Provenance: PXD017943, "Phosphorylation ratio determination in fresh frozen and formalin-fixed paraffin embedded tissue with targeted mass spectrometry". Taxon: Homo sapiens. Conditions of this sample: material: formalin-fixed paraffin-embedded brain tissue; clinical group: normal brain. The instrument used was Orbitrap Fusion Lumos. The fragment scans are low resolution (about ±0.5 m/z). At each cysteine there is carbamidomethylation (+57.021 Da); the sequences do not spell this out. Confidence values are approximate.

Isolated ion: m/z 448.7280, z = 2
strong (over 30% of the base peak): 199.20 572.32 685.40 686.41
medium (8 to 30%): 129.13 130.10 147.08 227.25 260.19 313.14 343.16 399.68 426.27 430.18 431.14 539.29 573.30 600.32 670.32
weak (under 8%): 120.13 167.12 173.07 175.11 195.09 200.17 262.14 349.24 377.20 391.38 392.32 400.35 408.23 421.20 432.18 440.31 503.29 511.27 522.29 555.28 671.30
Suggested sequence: LLNS[Phospho]EIK
Assignment confidence: 0.60
Runners-up: IINS[Phospho]ELK (confidence 0.30); LINS[Phospho]ELK (confidence 0.05)
Observed mass: 895.441 Da
Marked peaks (top candidate): 129.13 y1-H2O; 147.08 y1; 199.20 a2; 227.25 b2; 260.19 y2; 313.14 a3; 343.16 y6-H3PO4 2+; 399.68 precursor-H3PO4 2+; 539.29 b5-H3PO4; 572.32 y5-H3PO4; 573.30 y5-H3PO4 iso1; 670.32 y5; 671.30 y5 iso1; 685.40 y6-H3PO4; 686.41 y6-H3PO4 iso1